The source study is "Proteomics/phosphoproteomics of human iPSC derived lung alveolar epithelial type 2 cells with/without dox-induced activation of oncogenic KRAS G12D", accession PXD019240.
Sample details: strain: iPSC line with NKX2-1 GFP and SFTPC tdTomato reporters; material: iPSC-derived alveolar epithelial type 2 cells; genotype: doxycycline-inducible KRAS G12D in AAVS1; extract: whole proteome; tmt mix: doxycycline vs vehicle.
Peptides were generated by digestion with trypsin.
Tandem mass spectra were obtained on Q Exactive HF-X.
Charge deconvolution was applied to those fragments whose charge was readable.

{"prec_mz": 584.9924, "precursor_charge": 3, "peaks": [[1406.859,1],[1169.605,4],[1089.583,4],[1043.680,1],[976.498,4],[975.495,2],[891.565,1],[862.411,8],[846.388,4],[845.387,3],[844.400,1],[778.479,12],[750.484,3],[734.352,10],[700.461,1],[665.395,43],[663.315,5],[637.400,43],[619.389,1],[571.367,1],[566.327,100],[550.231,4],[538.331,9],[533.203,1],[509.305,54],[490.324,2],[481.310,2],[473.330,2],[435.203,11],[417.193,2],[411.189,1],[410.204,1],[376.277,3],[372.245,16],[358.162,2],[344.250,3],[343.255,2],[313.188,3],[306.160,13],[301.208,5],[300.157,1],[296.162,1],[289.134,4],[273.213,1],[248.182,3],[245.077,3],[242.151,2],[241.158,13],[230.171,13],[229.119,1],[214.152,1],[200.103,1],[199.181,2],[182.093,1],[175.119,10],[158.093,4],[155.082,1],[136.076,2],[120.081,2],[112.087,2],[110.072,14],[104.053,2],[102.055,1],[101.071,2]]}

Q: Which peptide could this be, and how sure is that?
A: {"(+229.16)-AAHGVLLQALDEMR": 0.99}

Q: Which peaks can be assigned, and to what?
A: y_1 at 175.119, y_2 at 306.160, y_3 at 435.203, y_4 at 550.231, y_5 at 663.315, y_6 at 734.352, y_7 at 862.411, y_8 at 975.495, b_1 at 301.208, b_2 at 372.245, b_3 at 509.305, b_4 at 566.327, b_5 at 665.395, b_6 at 778.479, b_7 at 891.565, y_1-NH3 at 158.093, y_2-NH3 at 289.134, y_3-H2O at 417.193, y_4-NH3 at 533.203, y_7-H2O at 844.400, y_7-NH3 at 845.387, a_1 at 273.213, a_2 at 344.250, a_3 at 481.310, a_4 at 538.331, a_5 at 637.400, a_6 at 750.484, int(QA) at 200.103, int(LD) at 229.119, int(LQ) at 242.151, int(DE) at 245.077, int(ALD) at 300.157, int(LQA) at 313.188, int(LDE) at 358.162, immonium Q at 101.071, immonium E at 102.055, immonium M at 104.053, immonium H at 110.072, immonium R-NH3 at 112.087, cleaved tag at 230.171

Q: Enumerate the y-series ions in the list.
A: y1, y2, y3, y4, y5, y6, y7 and y8.

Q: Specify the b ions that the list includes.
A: b1, b2, b3, b4, b5, b6 and b7.